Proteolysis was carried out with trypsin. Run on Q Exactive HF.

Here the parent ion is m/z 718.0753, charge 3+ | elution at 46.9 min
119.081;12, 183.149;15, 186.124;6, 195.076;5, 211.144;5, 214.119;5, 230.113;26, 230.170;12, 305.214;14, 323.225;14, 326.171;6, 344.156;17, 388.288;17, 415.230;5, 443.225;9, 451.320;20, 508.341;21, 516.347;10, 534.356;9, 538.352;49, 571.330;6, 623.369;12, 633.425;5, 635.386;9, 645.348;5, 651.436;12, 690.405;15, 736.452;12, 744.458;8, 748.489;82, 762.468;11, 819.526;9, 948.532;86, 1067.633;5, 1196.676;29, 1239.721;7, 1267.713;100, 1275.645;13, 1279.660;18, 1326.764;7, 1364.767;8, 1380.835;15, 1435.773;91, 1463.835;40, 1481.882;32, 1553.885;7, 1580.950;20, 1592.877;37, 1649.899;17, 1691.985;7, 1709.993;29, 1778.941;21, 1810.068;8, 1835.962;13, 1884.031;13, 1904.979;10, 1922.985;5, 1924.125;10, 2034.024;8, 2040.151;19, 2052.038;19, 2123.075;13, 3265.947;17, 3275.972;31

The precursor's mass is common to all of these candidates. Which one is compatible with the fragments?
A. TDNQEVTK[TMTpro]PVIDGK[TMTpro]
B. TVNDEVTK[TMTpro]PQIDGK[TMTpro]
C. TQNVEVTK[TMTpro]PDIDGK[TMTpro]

Result: C, TQNVEVTK[TMTpro]PDIDGK[TMTpro]. Series b and y, matched ions: 4 for A, 4 for B and 12 for C.

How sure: high, 99%
Peaks accounted for: y6 948.532, y8 1481.882, y10 1709.993, b2 230.113, y2 508.341, y9 1580.950, y1 451.320, b3 344.156, y7 1380.835, intact tag 305.214, y4 736.452, y3 623.369, internal EVTK[TMTpro] 762.468, b4 443.225, y10-H2O 1691.985, internal PDI 326.171, a4 415.230, internal VTK[TMTpro] 633.425